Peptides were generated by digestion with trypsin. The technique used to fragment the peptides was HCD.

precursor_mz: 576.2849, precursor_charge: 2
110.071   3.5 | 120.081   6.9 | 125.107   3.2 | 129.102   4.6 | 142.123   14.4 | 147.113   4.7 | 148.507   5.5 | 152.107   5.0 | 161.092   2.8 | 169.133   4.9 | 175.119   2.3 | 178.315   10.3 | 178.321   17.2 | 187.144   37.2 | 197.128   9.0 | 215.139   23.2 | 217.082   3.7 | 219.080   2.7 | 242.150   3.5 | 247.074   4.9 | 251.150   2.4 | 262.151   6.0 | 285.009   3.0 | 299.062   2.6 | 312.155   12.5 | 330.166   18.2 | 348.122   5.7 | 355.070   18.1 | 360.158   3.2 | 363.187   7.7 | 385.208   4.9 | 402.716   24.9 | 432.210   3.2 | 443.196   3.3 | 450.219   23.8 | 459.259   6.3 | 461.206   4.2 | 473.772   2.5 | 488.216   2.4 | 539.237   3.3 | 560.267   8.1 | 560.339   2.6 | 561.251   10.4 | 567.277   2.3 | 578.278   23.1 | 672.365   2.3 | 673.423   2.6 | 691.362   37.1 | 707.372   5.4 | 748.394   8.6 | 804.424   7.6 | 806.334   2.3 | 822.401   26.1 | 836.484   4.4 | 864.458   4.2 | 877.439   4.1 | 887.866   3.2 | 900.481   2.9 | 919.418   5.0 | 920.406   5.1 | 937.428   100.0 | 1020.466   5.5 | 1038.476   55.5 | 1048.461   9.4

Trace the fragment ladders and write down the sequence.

The precursor sits at m/z 576.2849 with charge 2+, so the neutral mass is 1150.555 Da.

y series, C-terminal residue first, counted from water plus a proton (19.018):
y1 147.113: +128.095 = K
y3 363.187: +216.074 = maybe D + T, or E + S; order not shown
y4 450.219: +87.032 = S
y5 578.278: +128.059 = Q
y6 691.362: +113.084 = L/I
y7 822.401: +131.039 = M
y8 937.428: +115.027 = D
y9 1038.476: +101.048 = T
Gap from the last y ion to MH+: 113.09 = L/I

b ladder from the N-terminus, baseline proton = 1.007:
b2 215.139: +214.132 = maybe L/I + T; order not shown
b3 330.166: +115.027 = D
b4 461.206: +131.040 = M

These singly charged ions give only part of the sequence: LTDMLQS<gap 216.074>K. Read L as L or I.

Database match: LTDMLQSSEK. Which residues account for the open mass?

The gap of 216.074 is SE, calculated 216.075.
Its calculated mass is 1150.554 Da, and the precursor gives 1150.555.

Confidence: 0.99
Annotation: 147.113: y1 | 363.187: y3 | 450.219: y4 | 578.278: y5 | 691.362: y6 | 822.401: y7 | 937.428: y8 | 1038.476: y9 | 215.139: b2 | 330.166: b3 | 461.206: b4 | 129.102: y1-H2O | 432.210: y4-H2O | 560.267: y5-H2O | 561.251: y5-NH3 | 919.418: y8-H2O | 920.406: y8-NH3 | 1020.466: y9-H2O | 197.128: b2-H2O | 312.155: b3-H2O | 443.196: b4-H2O | 187.144: a2 | 567.277: precursor-H2O^2 | 217.082: TD internal | 219.080: DM-CO internal | 242.150: LQ internal | 247.074: DM internal | 348.122: TDM internal | 360.158: DML internal | 488.216: DMLQ internal